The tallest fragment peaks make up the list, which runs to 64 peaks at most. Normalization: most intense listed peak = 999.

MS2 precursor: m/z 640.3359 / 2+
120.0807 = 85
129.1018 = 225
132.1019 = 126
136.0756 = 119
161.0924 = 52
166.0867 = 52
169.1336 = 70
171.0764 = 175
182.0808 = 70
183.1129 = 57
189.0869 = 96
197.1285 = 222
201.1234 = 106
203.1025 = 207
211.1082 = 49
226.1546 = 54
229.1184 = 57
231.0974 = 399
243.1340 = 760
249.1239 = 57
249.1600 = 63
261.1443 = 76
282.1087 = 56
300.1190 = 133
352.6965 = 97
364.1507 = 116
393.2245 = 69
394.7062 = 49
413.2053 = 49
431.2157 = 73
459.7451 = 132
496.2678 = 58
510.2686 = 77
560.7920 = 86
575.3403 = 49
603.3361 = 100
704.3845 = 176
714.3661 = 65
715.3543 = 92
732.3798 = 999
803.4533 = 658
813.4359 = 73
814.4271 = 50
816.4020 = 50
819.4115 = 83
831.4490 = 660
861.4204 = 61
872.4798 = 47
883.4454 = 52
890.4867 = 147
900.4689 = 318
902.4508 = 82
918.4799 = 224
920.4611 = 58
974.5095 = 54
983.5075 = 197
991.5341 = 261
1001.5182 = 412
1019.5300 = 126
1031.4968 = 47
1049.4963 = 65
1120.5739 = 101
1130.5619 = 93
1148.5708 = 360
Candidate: KRNGFEVSTEL (confidence 99%)
Elemental formula: C55H90N16O19 | Precursor neutral mass: 1278.657 Da | Stretches of unproven order: K1-F5
Explained peaks:
- immonium F, 120.0807
- y1, 132.1019
- internal ST-CO, 161.0924
- internal ST-H2O, 171.0764
- internal ST, 189.0869
- internal EV-CO, 201.1234
- internal TE-CO, 203.1025
- internal EV-H2O, 211.1082
- internal EV, 229.1184
- internal TE, 231.0974
- y2-H2O, 243.1340
- y2, 261.1443
- y4-H2O, 431.2157
- b8++, 459.7451
- b9++, 510.2686
- a5, 575.3403
- b5, 603.3361
- a6, 704.3845
- b6-H2O, 714.3661
- b6-NH3, 715.3543
- b6, 732.3798
- a7, 803.4533
- b7-H2O, 813.4359
- b7-NH3, 814.4271
- b7, 831.4490
- a8, 890.4867
- b8-H2O, 900.4689
- b8, 918.4799
- a9, 991.5341
- b9-H2O, 1001.5182
- b9, 1019.5300
- a10, 1120.5739
- b10-H2O, 1130.5619
- b10, 1148.5708

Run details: Sample origin: Caenorhabditis elegans. Conditions of this sample: strain: syp-4::ha(ie29); gfp::cosa-1(meIs8); genotype: HA-tagged SYP-4, GFP-tagged COSA-1; material: meiotic nuclei from germline; time: young adult (48 hours after L1); medium: peptone-enriched nematode growth medium with E. coli OP50; treatment: bait: anti-HA antibody (SYP-4::HA); extract: anti-HA immunoprecipitation, in-gel digestion. The digestion used chymotrypsin.